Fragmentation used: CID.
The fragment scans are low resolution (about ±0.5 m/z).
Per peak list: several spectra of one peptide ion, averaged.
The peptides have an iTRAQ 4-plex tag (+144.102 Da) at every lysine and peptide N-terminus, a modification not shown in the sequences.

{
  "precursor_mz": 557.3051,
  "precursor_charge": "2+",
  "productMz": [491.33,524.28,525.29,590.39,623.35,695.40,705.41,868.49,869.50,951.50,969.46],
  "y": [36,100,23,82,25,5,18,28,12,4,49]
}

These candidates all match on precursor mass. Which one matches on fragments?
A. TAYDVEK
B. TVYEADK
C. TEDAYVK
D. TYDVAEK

Answer: D (TYDVAEK).

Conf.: 99%
Interpreted peaks: 491.33 -> y3, 524.28 -> b3, 525.29 -> b3 isotope, 590.39 -> y4, 623.35 -> b4, 705.41 -> y5, 868.49 -> y6, 869.50 -> y6 isotope